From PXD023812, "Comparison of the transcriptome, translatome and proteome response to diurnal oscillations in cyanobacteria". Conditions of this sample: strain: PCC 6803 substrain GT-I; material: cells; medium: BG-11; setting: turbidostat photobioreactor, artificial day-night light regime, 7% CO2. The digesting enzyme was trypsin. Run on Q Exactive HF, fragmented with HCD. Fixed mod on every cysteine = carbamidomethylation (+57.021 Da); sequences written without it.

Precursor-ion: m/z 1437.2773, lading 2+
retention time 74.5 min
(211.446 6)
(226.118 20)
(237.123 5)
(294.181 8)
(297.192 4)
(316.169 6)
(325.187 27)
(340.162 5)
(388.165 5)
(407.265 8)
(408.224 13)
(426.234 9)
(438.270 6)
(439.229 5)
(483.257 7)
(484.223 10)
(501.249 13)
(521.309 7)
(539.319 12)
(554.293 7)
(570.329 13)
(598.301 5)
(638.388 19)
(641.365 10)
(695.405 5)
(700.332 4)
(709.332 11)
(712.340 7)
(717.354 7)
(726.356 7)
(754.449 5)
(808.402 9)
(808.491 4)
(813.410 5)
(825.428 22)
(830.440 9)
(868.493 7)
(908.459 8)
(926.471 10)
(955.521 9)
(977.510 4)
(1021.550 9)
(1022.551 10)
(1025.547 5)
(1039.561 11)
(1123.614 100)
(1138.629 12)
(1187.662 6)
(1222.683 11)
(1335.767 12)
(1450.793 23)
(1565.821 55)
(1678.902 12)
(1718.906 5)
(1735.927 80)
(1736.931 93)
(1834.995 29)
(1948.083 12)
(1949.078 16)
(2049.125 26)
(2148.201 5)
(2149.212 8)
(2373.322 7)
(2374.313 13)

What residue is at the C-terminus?
It is lysine (K).

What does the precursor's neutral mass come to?
2872.540 Da [(m/z − 1.00728) × 2].

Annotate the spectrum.
y2 +FK 294.18; y3 +L 407.27; y4 +Y 570.33; y5 +A 641.37; y6 +L 754.45; y7 +N 868.49; y8 +S 955.52; y10 +PA 1123.61; y11 +V 1222.68; y12 +L 1335.77; y13 +D 1450.79; y14 +N(deam) 1565.82; y15 +I 1678.90; y16 +G 1735.93; y17 +V 1835.00; y18 +L 1948.08; y19 +T 2049.13; y20 +V 2148.20; y22 +PQ 2373.32; b3 +IAM 316.17; b5 +AN 501.25; b6 +P 598.30; b7 +Q 726.36; b8 +V 825.43; b9 +T 926.47; b10 +L 1039.56; b11 +V 1138.63; y16-NH3 1718.91; b5-NH3 484.22; b7-NH3 709.33; b8-NH3 808.40; b9-H2O 908.46; b10-H2O 1021.55; int. PQ 226.12; int. PQV 325.19; int. NPQ 340.16; int. AMAN 388.17; int. PQVT 426.23; int. NPQV 439.23; int. PASNL 483.26; int. PQVTL 539.32; int. PASNLA 554.29; int. PQVTLV 638.39; b10-H2O 13C 1022.55; y16 13C 1736.93; y18 13C 1949.08; y20 13C 2149.21; y22 13C 2374.31

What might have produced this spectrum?
IAMANPQVTLVGIN(deam)DLVPASNLAYLFK
P(correct): 0.99